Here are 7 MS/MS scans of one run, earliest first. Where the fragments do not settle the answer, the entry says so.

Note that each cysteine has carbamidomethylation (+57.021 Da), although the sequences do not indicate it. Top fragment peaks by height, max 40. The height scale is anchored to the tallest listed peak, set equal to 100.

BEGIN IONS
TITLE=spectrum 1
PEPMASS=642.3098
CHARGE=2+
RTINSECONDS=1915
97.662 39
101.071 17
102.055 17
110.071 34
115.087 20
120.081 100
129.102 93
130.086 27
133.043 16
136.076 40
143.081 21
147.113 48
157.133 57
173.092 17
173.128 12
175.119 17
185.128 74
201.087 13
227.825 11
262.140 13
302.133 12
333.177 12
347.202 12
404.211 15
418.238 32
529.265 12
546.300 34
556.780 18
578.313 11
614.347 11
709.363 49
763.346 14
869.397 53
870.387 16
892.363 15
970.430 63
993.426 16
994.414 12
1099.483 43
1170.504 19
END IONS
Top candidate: LAETCYQAATR (probable)
Annotated peaks: y1 = 175.12 | y3 = 347.20 | y4 = 418.24 | y5 = 546.30 | y6 = 709.36 | y7 = 869.40 | y8 = 970.43 | y9 = 1099.48 | y10 = 1170.50 | b2 = 185.13 | y5-NH3 = 529.27 | a2 = 157.13 | int(AA-CO) = 115.09 | int(AA) = 143.08 | int(AT) = 173.09 | int(AE) = 201.09 | int(AET) = 302.13 | immonium Q = 101.07 | immonium E = 102.06 | immonium C(cam) = 133.04 | immonium Y = 136.08

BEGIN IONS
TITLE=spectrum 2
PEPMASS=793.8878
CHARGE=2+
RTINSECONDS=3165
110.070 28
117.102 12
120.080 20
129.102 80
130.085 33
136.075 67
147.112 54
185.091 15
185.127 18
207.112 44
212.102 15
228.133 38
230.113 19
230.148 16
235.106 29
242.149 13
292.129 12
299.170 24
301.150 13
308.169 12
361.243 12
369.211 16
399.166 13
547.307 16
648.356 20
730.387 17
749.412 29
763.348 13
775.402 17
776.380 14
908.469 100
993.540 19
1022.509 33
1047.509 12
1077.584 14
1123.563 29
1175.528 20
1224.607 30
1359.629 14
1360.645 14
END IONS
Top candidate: VQALEEANNDLENK (likely)
Annotated peaks: y1 = 147.11 | y12 = 1359.63 | b2 = 228.13 | b3 = 299.17 | y1-H2O = 129.10 | y1-NH3 = 130.09

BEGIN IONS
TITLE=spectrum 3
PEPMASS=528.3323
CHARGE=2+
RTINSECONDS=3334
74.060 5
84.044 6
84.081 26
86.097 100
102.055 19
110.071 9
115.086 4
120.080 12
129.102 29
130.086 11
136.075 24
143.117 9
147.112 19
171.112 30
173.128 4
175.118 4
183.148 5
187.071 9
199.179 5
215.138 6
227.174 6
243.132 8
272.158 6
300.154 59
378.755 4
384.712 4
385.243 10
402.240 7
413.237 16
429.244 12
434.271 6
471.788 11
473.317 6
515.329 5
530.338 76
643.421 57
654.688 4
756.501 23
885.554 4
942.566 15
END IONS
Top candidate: LGELLGARVK (confident)
Annotated peaks: y1 = 147.11 | y4 = 473.32 | y5 = 530.34 | y6 = 643.42 | y7 = 756.50 | y7++ = 378.76 | y8 = 885.55 | y9 = 942.57 | y9++ = 471.79 | b2 = 171.11 | b3 = 300.15 | b4 = 413.24 | y1-H2O = 129.10 | y1-NH3 = 130.09 | y8-H2O++ = 434.27 | a2 = 143.12 | a3 = 272.16 | a4 = 385.24 | int(GE) = 187.07 | int(LL-CO) = 199.18 | int(EL-CO) = 215.14 | int(LL) = 227.17 | int(EL) = 243.13 | immonium E-H2O = 84.04 | immonium K-NH3 = 84.08 | immonium L/I = 86.10 | immonium E = 102.06

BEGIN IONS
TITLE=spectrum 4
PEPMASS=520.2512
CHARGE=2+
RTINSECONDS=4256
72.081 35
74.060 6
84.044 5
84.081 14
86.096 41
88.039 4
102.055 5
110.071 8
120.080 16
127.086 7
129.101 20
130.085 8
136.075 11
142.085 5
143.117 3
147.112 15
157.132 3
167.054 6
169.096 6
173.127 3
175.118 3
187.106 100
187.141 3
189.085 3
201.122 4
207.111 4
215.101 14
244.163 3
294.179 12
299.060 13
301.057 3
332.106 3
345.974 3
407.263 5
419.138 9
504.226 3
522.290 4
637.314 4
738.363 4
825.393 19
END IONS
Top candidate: DVSTDDLFK (confident)
Annotated peaks: y1 = 147.11 | y2 = 294.18 | y3 = 407.26 | y4 = 522.29 | y5 = 637.31 | y6 = 738.36 | y7 = 825.39 | b2 = 215.10 | y1-H2O = 129.10 | y1-NH3 = 130.09 | a1 = 88.04 | a2 = 187.11 | int(ST) = 189.09 | int(TDD) = 332.11 | int(STDD) = 419.14 | immonium V = 72.08 | immonium T = 74.06 | immonium K-NH3 = 84.08 | immonium L/I = 86.10 | immonium F = 120.08

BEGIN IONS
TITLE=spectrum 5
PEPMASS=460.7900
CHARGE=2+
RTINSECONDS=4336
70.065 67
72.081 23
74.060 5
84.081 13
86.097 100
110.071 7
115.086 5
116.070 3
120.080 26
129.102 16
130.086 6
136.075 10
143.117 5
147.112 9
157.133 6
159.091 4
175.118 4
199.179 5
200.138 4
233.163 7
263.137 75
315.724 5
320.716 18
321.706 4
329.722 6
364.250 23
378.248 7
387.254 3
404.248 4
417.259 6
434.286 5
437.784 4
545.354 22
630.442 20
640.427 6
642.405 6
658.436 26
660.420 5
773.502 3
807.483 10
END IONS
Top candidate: IFRKLPF (probable)
Annotated peaks: y2 = 263.14 | y5 = 660.42 | y6 = 807.48 | y6++ = 404.25 | b3 = 417.26 | b4 = 545.35 | b5 = 658.44 | b5++ = 329.72 | b6++ = 378.25 | b5-H2O = 640.43 | b5-H2O++ = 320.72 | a2 = 233.16 | a5 = 630.44 | immonium P = 70.07 | immonium K-NH3 = 84.08 | immonium L/I = 86.10 | immonium F = 120.08

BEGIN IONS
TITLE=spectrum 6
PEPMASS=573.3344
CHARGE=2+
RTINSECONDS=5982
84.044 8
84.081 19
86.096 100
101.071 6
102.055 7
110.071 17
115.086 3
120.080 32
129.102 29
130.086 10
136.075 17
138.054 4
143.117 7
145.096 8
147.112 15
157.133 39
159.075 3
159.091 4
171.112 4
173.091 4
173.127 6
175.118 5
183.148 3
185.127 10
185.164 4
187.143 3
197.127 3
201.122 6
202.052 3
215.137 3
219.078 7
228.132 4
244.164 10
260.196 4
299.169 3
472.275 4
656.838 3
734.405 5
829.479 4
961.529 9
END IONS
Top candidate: unknown

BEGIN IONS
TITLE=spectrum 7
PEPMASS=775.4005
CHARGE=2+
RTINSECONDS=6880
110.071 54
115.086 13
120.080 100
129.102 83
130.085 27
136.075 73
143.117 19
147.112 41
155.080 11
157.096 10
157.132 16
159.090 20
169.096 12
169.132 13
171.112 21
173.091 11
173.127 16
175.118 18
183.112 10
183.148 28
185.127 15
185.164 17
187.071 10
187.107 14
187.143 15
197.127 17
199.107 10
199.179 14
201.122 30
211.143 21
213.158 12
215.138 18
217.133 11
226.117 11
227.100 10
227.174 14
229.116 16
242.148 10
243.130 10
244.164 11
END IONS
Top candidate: unidentified

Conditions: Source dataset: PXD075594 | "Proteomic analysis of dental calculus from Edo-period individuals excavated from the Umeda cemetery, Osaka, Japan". Sample details: organism: Homo sapiens; material: dental calculus (archaeological). The digest was prepared with trypsin. Spectra were acquired by HCD fragmentation; the instrument was Q Exactive Plus.